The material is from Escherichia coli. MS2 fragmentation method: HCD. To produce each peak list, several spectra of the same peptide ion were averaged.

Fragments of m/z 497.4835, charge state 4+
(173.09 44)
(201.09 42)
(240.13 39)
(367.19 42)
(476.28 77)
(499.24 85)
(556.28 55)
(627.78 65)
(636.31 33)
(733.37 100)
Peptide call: AEEKPGRNDPC(cam)PC(cam)GSGKK - highly likely, 90%
Chemical formula: C79H131N27O29S2 | Calculated mass: 1985.9047 Da | From protein: Uncharacterized protein YecA (yecA, P0AD05) | Protein's organism: Escherichia coli | Residues the ladder does not order: A1-E2, E3-D9, P10-C11, G14-K18
Peaks accounted for:
173.09  a2
201.09  b2
367.19  y7²⁺
476.28  y5
499.24  b9²⁺
627.78  b11²⁺
636.31  y6
733.37  y7